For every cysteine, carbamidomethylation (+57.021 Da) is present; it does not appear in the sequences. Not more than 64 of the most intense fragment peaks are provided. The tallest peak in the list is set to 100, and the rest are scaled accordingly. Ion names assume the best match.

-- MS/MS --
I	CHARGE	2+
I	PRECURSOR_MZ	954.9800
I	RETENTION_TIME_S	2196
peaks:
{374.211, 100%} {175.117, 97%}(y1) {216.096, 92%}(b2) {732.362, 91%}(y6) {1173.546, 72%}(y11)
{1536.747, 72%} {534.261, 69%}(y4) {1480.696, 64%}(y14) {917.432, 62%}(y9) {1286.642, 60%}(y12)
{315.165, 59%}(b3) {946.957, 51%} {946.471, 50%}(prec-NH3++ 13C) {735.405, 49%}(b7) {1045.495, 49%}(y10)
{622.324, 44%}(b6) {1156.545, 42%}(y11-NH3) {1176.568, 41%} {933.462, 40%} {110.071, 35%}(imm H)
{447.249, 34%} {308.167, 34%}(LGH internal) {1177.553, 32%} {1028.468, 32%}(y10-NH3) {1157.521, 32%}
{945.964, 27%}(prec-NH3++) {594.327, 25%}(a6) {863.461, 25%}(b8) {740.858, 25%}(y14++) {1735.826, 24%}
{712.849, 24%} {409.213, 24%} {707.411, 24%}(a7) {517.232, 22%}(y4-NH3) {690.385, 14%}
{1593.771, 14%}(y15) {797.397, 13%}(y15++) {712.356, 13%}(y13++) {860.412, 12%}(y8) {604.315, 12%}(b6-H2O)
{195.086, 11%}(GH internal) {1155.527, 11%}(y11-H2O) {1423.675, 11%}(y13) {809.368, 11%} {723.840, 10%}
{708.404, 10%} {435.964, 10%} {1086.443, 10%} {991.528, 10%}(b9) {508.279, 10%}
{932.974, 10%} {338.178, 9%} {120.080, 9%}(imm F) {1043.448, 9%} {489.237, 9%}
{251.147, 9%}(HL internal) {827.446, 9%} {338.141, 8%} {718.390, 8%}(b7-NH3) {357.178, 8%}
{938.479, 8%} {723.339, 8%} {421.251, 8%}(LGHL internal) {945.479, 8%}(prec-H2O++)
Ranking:
1) TNVLGHLQQGGAPTPFDR as its M+1 isotope [90%]
Mods: none; Molecular formula: C83H130N26O26; Monoisotopic mass: 1906.9650 Da; Matched intensity: 67%; Source protein: ATP-dependent 6-phosphofructokinase, liver type (PFKL, P17858); Taxon: Homo sapiens; Measured neutral mass: 1907.945 Da (M+1 peak); Stretches of unproven order: T1-N2, G11-A12, P13-T14, P15-D17

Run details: Sample from Homo sapiens. The protein sample was treated with trypsin for digestion. Method used for fragmentation: HCD.